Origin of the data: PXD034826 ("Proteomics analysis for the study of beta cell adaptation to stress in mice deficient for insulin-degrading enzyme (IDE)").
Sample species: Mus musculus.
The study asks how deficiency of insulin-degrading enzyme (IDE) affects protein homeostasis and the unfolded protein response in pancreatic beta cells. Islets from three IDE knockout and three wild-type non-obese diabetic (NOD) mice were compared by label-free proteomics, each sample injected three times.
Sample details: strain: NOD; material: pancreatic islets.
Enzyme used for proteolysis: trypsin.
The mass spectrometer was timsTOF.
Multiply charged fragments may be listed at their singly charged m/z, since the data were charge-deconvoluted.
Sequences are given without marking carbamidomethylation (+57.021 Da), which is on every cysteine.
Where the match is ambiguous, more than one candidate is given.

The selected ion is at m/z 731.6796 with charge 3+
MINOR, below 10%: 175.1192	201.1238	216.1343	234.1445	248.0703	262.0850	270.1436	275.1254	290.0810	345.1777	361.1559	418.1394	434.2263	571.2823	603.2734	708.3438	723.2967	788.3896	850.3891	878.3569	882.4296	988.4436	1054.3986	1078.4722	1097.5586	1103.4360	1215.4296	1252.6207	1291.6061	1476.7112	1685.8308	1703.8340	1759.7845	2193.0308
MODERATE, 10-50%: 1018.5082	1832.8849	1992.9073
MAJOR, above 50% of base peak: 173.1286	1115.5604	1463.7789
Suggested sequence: SICEQVSHHPPAAAHHAESK
Confidence: very high
PTMs: only the fixed ones
Calculated mass: 2192.0181 Da
Bonds covered: 12 of 19
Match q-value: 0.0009
Source protein: Oxysterol-binding protein 1 (Osbp, Q3B7Z2)
Protein positions: 513-532
Species: Mus musculus
Observed mass: 2192.017 Da
Order not shown by the fragments: S1-I2, S7-H8, P11-A14, A17-E18, S19-K20
Ions assigned: 173.1286: a2, 201.1238: b2, 216.1343: y2-H2O, 234.1445: y2, 262.0850: internal CE-CO, 275.1254: internal HH, 290.0810: internal CE, 345.1777: y3-H2O, 361.1559: b3, 418.1394: internal CEQ, 434.2263: y4, 571.2823: y5, 708.3438: y6, 788.3896: y15 2+, 988.4436: y18-NH3 2+, 1018.5082: y10, 1078.4722: b9, 1097.5586: y11-H2O, 1115.5604: y11, 1252.6207: y12, 1476.7112: y14, 1685.8308: y16-H2O, 1703.8340: y16, 1759.7845: b16, 1832.8849: y17, 1992.9073: y18, 2193.0308: precursor